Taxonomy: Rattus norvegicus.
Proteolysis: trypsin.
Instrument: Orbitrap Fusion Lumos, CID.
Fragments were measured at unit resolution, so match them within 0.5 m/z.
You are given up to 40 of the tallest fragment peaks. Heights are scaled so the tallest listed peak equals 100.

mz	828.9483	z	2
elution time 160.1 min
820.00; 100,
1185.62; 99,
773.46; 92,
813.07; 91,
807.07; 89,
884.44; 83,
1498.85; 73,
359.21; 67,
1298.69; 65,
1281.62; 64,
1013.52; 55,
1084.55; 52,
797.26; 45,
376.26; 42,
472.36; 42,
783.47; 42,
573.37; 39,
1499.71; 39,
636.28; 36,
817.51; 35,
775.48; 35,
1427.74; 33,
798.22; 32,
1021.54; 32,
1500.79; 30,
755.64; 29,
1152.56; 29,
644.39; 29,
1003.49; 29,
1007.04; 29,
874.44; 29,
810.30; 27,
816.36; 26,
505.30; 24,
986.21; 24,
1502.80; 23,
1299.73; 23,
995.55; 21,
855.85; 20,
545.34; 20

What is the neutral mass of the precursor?
That works out to 1655.882 Da: (m/z − 1.00728) × 2.

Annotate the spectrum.
359.21: b1
376.26: y1
472.36: b2
505.30: y2
545.34: a3
573.37: b3
636.28: y3
644.39: b4
773.46: b5
783.47: y4
820.00: precursor-H2O++
874.44: b6
884.44: y5
995.55: y6-H2O
1003.49: b7-H2O
1013.52: y6
1021.54: b7
1084.55: y7
1152.56: b8
1185.62: y8
1281.62: b9
1298.69: y9
1299.73: y9 13C

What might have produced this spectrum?
[+229.1629]-EITAETFMEK[+229.1629]
Certainty: 99%

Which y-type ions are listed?
y1, y2, y3, y4, y5, y6, y7, y8 and y9.